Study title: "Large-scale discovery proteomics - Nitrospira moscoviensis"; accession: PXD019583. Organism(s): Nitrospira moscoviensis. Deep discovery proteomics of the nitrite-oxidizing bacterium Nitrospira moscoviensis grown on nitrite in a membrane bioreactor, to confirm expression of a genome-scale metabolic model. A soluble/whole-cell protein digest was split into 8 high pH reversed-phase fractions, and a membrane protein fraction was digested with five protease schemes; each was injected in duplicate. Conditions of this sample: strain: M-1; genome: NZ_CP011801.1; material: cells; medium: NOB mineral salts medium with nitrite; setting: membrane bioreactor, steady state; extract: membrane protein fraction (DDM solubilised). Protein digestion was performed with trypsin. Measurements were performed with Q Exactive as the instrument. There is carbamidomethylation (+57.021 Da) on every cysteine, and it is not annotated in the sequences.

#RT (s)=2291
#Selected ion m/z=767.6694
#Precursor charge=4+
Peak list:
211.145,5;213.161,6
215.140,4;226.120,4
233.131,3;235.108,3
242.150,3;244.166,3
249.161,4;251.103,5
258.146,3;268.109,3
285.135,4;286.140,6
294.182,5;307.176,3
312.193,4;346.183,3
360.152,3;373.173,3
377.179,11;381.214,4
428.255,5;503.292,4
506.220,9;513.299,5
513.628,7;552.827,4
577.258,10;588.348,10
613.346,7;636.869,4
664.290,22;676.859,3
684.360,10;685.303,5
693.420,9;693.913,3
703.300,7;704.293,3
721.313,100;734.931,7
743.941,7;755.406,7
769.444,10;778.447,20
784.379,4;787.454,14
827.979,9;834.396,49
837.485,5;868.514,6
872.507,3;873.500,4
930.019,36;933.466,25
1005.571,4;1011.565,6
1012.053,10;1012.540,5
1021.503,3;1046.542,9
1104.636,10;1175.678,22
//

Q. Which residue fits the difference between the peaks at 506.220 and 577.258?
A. Difference 71.038, in line with alanine (A) (residue mass 71.037).

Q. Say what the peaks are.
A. 377.179 is y_3 | 506.220 is y_4 | 577.258 is y_5 | 664.290 is y_6 | 721.313 is y_7 | 834.396 is y_8 | 933.466 is y_9 | 1046.542 is y_10 | 428.255 is b_4 | 868.514 is b_8 | 1005.571 is b_9 | 503.292 is b_9++ | 1104.636 is b_10 | 552.827 is b_10++ | 1175.678 is b_11 | 588.348 is b_11++ | 636.869 is b_12++ | 693.420 is b_13++ | 743.941 is b_14++ | 787.454 is b_15++ | 872.507 is b_17++ | 930.019 is b_18++ | 1011.565 is b_19++ | 360.152 is y_3-NH3 | 703.300 is y_7-H2O | 704.293 is y_7-NH3 | 734.931 is b_14-H2O++ | 778.447 is b_15-H2O++ | 827.979 is b_16-H2O++ | 211.145 is PL internal | 213.161 is VL internal | 215.140 is LT internal | 258.146 is SVA internal | 286.140 is VAD internal | 294.182 is PLT-H2O internal | 312.193 is PLT internal | 373.173 is SVAD internal

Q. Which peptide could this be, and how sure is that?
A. KALDVEVLHVAPLTSVADYLVLGSAESDR
Estimated confidence: 99%

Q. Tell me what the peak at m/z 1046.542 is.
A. The ion at m/z 1046.542 is y_10, corresponding to the last 10 residues (LVLGSAESDR), charge 1+.

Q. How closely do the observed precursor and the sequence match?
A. The deviation from the calculated m/z of 767.6632 is +8.1 ppm.

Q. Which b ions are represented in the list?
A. b4, b8, b9, b10, b11, b12, b13, b14, b15, b17, b18 and b19.

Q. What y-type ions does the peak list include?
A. y3, y4, y5, y6, y7, y8, y9 and y10.